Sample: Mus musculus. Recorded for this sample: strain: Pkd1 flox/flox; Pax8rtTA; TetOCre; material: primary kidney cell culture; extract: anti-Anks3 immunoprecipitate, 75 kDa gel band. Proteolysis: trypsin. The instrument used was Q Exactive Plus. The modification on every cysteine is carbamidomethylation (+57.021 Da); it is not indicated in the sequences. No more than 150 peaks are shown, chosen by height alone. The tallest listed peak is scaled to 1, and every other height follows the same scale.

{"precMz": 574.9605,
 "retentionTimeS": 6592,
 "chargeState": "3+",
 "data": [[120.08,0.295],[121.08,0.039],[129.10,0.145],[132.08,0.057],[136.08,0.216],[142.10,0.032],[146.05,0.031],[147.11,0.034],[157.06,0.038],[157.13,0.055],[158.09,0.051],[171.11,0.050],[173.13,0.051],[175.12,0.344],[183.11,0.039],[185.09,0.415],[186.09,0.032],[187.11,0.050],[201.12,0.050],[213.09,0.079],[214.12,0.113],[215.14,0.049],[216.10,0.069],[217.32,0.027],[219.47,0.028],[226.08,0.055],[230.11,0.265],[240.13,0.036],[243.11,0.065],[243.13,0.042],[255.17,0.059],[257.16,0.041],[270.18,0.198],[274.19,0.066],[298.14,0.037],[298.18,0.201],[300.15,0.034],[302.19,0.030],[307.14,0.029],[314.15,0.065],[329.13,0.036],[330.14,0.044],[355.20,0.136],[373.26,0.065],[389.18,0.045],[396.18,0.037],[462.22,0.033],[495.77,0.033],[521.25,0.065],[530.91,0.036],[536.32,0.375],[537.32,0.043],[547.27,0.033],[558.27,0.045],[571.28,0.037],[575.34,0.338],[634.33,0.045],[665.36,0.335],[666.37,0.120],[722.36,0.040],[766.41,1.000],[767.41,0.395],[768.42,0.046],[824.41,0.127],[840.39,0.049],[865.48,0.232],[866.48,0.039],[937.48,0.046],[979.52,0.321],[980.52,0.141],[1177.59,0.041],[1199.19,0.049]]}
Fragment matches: 175.12 = y1 +R, 274.19 = y2 +V, 373.26 = y3 +V, 536.32 = y4 +Y, 665.36 = y5 +E, 766.41 = y6 +T, 865.48 = y7 +V, 979.52 = y8 +N, 185.09 = b2 +[Acetyl]-AA, 298.18 = b3 +L, 355.20 = b4 +G, 158.09 = y1-NH3, 257.16 = y2-NH3, 1177.59 = y10-NH3, 840.39 = b9-H2O, 270.18 = a3, 171.11 = int. LG, 173.13 = int. VT-CO, 201.12 = int. VT, 214.12 = int. NV, 216.10 = int. SQ, 243.11 = int. QN, 330.14 = int. SQN, 136.08 = immonium Y, 537.32 = y4 isotope, 666.37 = y5 isotope, 767.41 = y6 isotope, 768.42 = y6 2nd isotope, 866.48 = y7 isotope, 980.52 = y8 isotope
Shortlist:
  [Acetyl]-AALGSSSQNVTEYVVR 0.99
PTMs: acetylation on the N-terminus
Elemental formula: C73H119N21O27
Theoretical neutral mass: 1721.8584 Da
Mass error: +0.7 ppm
Explained intensity: 66%
Cleavages seen: 11 of 15
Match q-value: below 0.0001
Species: Mus musculus
Observed mass: 1721.860 Da